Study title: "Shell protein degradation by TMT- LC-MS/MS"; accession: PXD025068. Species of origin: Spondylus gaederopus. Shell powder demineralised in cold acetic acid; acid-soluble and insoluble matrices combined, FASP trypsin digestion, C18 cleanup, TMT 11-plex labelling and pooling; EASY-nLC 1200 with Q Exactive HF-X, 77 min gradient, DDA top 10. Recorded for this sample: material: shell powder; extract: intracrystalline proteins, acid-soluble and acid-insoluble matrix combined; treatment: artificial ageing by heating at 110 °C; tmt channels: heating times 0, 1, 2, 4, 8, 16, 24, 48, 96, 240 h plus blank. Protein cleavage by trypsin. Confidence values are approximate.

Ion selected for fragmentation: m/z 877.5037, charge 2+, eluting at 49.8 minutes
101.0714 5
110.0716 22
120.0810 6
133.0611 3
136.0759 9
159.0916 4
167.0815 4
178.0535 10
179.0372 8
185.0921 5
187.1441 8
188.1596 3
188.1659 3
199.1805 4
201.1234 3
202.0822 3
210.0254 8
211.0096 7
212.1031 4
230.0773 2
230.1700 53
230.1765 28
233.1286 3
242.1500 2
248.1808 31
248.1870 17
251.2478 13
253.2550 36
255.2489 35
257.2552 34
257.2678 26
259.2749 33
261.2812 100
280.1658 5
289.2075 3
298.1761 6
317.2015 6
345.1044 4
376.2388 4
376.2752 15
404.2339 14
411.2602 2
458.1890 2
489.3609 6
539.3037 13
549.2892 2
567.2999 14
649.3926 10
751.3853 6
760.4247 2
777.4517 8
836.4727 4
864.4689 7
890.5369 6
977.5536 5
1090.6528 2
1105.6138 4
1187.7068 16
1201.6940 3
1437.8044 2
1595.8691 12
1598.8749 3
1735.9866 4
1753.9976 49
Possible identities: {"[+229.1629]-SSYPSLLQC[+57.0215]LK[+229.1629]": "confident, 99%"}
Molecular formula: C73[13C]8H134N16[15N]2O22S
Monoisotopic mass: 1752.9850 Da
Source protein: Trypsin (P00761)
Position in protein: 137-147
Neutral mass: 1752.993 Da
Order taken from the database: none
Ions assigned: y1 (376.2752); y2 (489.3609); y3 (649.3926); y4 (777.4517); y5 (890.5369); y7 (1090.6528); y8 (1187.7068); y10 (1437.8044); b1 (317.2015); b2 (404.2339); b3 (567.2999); b5 (751.3853); b6 (864.4689); b7 (977.5536); b8 (1105.6138); y4-NH3 (760.4247); b3-H2O (549.2892); a1 (289.2075); a2 (376.2388); a3 (539.3037); a6 (836.4727); precursor (1753.9976); int PSL-H2O (280.1658); int PSL (298.1761); int PSLL (411.2602); immonium Q (101.0714); immonium Y (136.0759); tag ion (230.1700)